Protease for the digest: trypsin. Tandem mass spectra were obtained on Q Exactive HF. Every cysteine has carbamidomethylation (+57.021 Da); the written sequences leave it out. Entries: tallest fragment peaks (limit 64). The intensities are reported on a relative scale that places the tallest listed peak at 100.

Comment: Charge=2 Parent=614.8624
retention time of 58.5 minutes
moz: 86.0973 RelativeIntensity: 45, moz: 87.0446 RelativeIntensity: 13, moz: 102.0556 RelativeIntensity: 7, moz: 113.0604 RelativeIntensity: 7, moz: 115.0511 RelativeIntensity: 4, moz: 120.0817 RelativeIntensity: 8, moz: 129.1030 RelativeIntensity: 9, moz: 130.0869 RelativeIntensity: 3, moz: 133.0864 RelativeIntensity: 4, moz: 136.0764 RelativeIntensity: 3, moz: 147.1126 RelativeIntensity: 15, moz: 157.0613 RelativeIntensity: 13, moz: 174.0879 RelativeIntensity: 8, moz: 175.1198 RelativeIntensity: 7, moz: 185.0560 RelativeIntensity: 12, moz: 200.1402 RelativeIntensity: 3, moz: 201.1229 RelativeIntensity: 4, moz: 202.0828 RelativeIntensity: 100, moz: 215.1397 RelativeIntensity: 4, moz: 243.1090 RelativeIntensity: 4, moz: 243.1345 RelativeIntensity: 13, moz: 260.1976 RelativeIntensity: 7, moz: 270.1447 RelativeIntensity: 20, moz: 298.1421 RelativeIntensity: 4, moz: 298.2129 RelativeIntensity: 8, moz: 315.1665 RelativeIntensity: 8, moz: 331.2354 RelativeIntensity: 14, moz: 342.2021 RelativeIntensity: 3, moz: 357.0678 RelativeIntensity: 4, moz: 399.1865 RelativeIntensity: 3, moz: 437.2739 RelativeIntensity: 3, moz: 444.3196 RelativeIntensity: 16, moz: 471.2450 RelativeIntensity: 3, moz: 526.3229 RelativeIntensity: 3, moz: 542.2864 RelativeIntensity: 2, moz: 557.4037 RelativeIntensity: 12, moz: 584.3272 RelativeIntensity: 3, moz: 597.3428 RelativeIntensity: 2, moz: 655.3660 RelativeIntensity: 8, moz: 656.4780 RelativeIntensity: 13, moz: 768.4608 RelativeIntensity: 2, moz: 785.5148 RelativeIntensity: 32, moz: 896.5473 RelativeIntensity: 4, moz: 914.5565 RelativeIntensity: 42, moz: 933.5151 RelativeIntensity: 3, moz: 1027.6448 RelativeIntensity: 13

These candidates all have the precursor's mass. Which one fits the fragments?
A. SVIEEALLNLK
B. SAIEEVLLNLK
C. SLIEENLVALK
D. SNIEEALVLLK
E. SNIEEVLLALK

E, peptide SNIEEVLLALK. Counting the matched b and y ions gives 2 for A, 2 for B, 4 for C, 8 for D and 11 for E.

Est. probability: 0.99
Explained peaks: 86.0973 (immonium L/I) | 102.0556 (immonium E) | 129.1030 (y1-H2O) | 130.0869 (y1-NH3) | 147.1126 (y1) | 174.0879 (a2) | 185.0560 (b2-NH3) | 202.0828 (b2) | 215.1397 (internal IE-CO) | 243.1345 (internal IE) | 260.1976 (y2) | 298.1421 (b3-NH3) | 298.2129 (internal LLA) | 315.1665 (b3) | 331.2354 (y3) | 342.2021 (internal EVL) | 444.3196 (y4) | 471.2450 (internal IEEV) | 557.4037 (y5) | 656.4780 (y6) | 785.5148 (y7) | 896.5473 (y8-H2O) | 914.5565 (y8) | 1027.6448 (y9)